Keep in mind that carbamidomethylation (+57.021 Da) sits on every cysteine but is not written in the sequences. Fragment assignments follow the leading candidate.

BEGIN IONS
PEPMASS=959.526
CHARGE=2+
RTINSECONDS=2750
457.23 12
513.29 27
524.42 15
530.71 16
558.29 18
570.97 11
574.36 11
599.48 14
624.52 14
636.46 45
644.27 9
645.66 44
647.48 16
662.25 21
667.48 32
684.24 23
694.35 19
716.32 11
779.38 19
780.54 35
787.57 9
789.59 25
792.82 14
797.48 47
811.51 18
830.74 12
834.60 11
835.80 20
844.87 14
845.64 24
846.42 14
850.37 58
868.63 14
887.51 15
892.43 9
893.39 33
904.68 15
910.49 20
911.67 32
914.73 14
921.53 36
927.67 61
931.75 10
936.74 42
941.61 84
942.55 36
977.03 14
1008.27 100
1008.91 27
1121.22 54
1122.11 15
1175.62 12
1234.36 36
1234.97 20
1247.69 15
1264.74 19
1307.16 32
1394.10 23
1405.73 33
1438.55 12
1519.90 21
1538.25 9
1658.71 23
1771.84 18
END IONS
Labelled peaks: {"513.29": "b5", "636.46": "y6", "684.24": "b7", "779.38": "b8-18", "797.48": "b8", "845.64": "y17^2+", "850.37": "y8", "892.43": "b9-18", "893.39": "b9-17", "910.49": "b9", "921.53": "y9", "1008.27": "y10", "1121.22": "y11", "1122.11": "y11 iso1", "1234.36": "y12", "1264.74": "b13-18", "1405.73": "y14", "1519.90": "y15", "1658.71": "b17", "1771.84": "b18"}
Candidates, best first: {"IDIGNGNIISATISM[Oxidation]AAIK": "confident"}
Modified residues: oxidation on M15
Explained intensity: 42%
Cleavages seen: 11 of 18
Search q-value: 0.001
Source protein: Molybdenum-pterin-binding protein (mopII, A0A1F2PF22)
Position in protein: 27-45
Species: Acetobacterium wieringae
Precursor neutral mass: 1917.037 Da
Residues the ladder does not order: I1-D2, I3-G4, G6-N7, T12-I13, S14-A17

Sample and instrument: The study covers Acetobacterium wieringae and Anaerotignum neopropionicum DSM 3847. Sample conditions: strain: Acetobacterium wieringae strain JM + Anaerotignum neopropionicum DSM 3847; material: cell pellet; treatment: carbon monoxide with 20 mM acetate; medium: basal medium with 1 mM formate, 0.1 g/L yeast extract, 20 mM acetate, CO/N2/CO2 (50:30:20) headspace; time: day 15; extract: SDS lysate, in-gel trypsin digest; fraction: gel slice 3. Peptides were produced with trypsin as the protease. The spectra come from LTQ Orbitrap, and fragmentation was by CID. Fragment tolerance: 0.5 m/z.